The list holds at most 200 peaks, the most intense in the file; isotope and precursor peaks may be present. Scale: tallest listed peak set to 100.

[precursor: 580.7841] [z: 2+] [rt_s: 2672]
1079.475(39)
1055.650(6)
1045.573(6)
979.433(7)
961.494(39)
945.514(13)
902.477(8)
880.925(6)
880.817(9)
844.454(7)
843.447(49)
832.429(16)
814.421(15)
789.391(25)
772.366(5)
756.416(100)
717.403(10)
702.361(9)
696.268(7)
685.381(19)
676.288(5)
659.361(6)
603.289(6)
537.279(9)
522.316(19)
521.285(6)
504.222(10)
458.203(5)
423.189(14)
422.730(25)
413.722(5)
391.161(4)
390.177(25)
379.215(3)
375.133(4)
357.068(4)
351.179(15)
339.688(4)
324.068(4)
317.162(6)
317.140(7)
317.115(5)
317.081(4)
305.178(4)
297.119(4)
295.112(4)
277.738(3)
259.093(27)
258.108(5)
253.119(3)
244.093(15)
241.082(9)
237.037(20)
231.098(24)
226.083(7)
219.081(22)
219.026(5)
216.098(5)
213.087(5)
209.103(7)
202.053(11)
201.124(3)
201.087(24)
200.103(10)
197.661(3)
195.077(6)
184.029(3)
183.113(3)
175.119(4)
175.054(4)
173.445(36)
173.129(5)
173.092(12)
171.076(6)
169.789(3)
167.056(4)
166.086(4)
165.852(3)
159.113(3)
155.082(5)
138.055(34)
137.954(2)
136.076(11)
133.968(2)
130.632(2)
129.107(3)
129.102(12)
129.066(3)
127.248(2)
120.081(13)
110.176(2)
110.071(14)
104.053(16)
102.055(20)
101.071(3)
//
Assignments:
- 253.119: y2
- 390.177: y3
- 504.222: y4
- 603.289: y5
- 702.361: y6
- 789.391: y7
- 902.477: y8
- 259.093: b2
- 772.366: y7-NH3
- 241.082: b2-H2O
- 102.055: a1
- 231.098: a2
- 110.071: H immonium
- 136.076: Y immonium
Proposed peptide: EELSVVNHAY
Probability: 99%
Molecular formula: C51H77N13O18 | Monoisotopic mass: 1159.5510 Da | Error: +2.3 ppm | Matched intensity: 19% | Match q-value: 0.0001 | Protein's organism: Homo sapiens | Residues the ladder does not order: A9-Y10

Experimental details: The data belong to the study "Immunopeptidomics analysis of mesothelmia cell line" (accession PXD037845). Species sampled: Homo sapiens. Sample preparation did not include digestion with a protease. Instrument | Orbitrap Fusion.